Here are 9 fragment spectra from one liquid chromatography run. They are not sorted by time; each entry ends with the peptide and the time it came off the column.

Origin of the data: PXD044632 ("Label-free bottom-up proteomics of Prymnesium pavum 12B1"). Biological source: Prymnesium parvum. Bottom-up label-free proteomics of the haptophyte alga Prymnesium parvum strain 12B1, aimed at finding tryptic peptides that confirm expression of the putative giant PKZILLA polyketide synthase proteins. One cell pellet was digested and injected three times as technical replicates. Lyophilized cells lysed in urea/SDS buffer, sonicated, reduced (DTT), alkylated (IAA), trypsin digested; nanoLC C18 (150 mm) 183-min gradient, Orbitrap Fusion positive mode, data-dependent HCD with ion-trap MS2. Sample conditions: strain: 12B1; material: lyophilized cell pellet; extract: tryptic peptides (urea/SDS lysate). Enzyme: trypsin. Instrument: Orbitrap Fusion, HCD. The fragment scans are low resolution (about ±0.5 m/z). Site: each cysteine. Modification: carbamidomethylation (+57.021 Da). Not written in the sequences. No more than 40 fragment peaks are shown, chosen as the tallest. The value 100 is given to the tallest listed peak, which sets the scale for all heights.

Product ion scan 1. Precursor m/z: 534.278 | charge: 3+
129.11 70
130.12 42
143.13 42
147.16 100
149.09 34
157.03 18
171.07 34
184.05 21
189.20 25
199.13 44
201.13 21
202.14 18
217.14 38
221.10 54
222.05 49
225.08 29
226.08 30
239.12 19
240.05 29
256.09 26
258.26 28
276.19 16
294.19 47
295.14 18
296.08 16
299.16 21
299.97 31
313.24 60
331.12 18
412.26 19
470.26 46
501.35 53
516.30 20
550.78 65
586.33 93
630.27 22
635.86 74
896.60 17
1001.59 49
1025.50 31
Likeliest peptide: GGSEVAVTNRPGTVEK (prob. 99%)
Peak annotations: 147.16: y1 | 586.33: y11²⁺ | 635.86: y12²⁺ | 129.11: y1-H2O | 550.78: y10²⁺ | 313.24: b4-H2O | 501.35: b6 or y9²⁺ | 1001.59: y9 | 258.26: y2-H2O | 630.27: y6 | 184.05: b3-H2O | 516.30: y5-NH3 | 412.26: b5-H2O | 331.12: b4 | 276.19: y2
RT: 28.4 min

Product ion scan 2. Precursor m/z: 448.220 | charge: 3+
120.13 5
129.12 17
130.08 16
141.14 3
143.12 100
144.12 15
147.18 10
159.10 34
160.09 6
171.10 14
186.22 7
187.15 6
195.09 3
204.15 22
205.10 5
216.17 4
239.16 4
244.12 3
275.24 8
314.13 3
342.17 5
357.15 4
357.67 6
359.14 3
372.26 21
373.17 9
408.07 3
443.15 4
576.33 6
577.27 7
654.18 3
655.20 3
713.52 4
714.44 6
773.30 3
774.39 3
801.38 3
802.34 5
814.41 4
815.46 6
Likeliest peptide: GLDGWTHGFPAGK (prob. 99%)
Peak annotations: 143.12: a2 | 159.10: imm. W | 204.15: y2 | 372.26: y4 | 129.12: y1-H2O | 171.10: b2 | 147.18: y1 | 275.24: y3 | 576.33: y6 | 120.13: imm. F | 713.52: y7 | 814.41: y8 | 357.15: y7²⁺
RT: 74.7 min

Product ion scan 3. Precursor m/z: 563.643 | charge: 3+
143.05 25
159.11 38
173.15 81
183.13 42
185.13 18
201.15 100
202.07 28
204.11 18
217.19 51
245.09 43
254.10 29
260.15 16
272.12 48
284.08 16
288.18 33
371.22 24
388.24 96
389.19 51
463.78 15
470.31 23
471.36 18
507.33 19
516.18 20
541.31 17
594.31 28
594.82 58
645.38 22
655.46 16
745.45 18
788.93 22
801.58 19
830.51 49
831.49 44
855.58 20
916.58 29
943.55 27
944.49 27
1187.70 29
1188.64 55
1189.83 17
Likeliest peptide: ISAETPFISNLKPSGK (prob. 99%)
Peak annotations: 201.15: b2 | 388.24: y4 | 173.15: a2 | 594.82: y11²⁺ | 830.51: y8 | 272.12: b3 | 183.13: b2-H2O | 254.10: b3-H2O | 1187.70: y11 | 943.55: y9 | 371.22: y4-NH3 | 204.11: y2
RT: 74.7 min

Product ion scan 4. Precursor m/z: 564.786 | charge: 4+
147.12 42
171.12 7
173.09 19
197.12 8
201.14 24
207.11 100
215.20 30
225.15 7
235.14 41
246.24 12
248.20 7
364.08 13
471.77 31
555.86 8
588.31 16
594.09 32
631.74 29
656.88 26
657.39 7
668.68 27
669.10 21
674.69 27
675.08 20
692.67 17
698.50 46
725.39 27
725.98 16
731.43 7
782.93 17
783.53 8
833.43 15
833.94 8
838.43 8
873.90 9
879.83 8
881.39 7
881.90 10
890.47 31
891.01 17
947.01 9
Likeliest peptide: YAEINTDHGLNRPTAGAQTVK (prob. 99%)
Peak annotations: 207.11: a2 | 698.50: y20³⁺ | 147.12: y1 | 235.14: b2 | 594.09: y17³⁺ | 890.47: y17²⁺ | 725.39: y14²⁺ | 656.88: y13²⁺ | 675.08: y19³⁺ | 782.93: y15²⁺ or b14-H2O²⁺ | 833.43: y16²⁺ | 364.08: b3 | 246.24: y2 | 881.39: y17-H2O²⁺
RT: 45.8 min

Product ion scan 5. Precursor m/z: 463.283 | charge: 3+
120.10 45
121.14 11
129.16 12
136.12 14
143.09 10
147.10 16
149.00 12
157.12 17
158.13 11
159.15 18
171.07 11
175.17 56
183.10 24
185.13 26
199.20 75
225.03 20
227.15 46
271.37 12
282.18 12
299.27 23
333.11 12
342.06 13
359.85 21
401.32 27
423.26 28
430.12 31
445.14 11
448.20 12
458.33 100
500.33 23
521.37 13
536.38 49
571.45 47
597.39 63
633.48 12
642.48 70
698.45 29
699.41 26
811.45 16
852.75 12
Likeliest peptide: TPSHIPIALGIIR (prob. 99%)
Peak annotations: 458.33: y4 | 199.20: b2 | 642.48: y6 | 175.17: y1 | 536.38: b5 | 571.45: y5 | 423.26: b4 | 401.32: y3 | 157.12: y1-H2O | 633.48: b6 | 852.75: y8 | 171.07: a2
RT: 84.8 min

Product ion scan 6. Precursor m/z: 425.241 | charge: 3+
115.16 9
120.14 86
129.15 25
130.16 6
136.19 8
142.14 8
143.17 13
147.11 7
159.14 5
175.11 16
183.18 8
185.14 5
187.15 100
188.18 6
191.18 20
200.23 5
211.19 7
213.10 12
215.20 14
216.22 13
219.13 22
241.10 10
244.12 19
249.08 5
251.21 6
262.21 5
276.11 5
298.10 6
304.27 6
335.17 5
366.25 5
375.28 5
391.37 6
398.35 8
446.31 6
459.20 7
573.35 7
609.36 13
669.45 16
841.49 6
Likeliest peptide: TIFAGDPLSKPK (prob. 99%)
Peak annotations: 187.15: a2 | 120.14: imm. F | 129.15: y1-H2O | 244.12: y2 | 669.45: y6 | 215.20: b2 | 459.20: y4 | 147.11: y1 | 841.49: y8 | 335.17: y6²⁺
RT: 59.2 min

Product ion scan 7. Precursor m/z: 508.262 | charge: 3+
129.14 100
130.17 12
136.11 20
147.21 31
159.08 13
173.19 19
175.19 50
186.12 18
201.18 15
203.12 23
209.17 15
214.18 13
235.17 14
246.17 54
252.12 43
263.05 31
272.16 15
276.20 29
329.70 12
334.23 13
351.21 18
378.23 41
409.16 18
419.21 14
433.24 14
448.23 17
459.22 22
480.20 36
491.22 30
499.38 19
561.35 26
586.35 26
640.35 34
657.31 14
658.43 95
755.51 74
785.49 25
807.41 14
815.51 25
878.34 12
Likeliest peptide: HNVECKPPLTTAR (prob. 99%)
Peak annotations: 658.43: y6 | 755.51: y7 | 246.17: y2 | 175.19: y1 | 252.12: b2 | 378.23: y7²⁺ | 480.20: b4 | 640.35: b5 | 561.35: y5 | 351.21: b3 | 448.23: y4 | 235.17: b2-NH3 | 433.24: b7²⁺ | 334.23: b3-NH3 | 329.70: y6²⁺
RT: 23.0 min

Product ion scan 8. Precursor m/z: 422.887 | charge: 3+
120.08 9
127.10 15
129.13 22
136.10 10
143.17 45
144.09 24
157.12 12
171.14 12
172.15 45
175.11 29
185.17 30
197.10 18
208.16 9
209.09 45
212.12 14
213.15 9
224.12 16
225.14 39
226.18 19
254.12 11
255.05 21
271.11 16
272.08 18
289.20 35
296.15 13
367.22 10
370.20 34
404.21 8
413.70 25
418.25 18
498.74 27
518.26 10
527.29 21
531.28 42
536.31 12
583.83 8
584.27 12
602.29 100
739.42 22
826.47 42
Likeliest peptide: NGVGISHALENR (prob. 99%)
Peak annotations: 602.29: y5 | 172.15: b2 | 531.28: y4 | 826.47: y7 | 289.20: y2 | 370.20: y6²⁺ | 175.11: y1 | 498.74: y9²⁺ | 413.70: y7²⁺ | 739.42: y6 | 418.25: y3 | 271.11: b3 or y2-H2O | 157.12: y1-H2O | 254.12: b3-NH3
RT: 39.5 min

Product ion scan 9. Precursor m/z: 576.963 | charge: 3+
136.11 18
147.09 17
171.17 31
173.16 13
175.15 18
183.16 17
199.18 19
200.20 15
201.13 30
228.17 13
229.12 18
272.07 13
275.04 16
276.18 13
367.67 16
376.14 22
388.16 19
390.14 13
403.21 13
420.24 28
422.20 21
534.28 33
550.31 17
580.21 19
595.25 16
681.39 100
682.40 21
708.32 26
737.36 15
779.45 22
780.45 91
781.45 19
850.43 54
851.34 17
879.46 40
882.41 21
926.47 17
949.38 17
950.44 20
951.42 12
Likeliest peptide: LNSHQQAAVVFNCLK (prob. 99%)
Peak annotations: 681.39: y5 | 780.45: y6 | 850.43: b8 | 879.46: y7 | 534.28: y4 | 420.24: y3 | 708.32: b6 | 779.45: b7 | 682.40: y5 M+1 | 950.44: y8 | 781.45: y6 M+1 | 580.21: b5 | 147.09: y1 | 851.34: b8 M+1 | 949.38: b9 | 403.21: y3-NH3 | 390.14: b7²⁺ | 228.17: b2 | 951.42: y8 M+1
RT: 67.7 min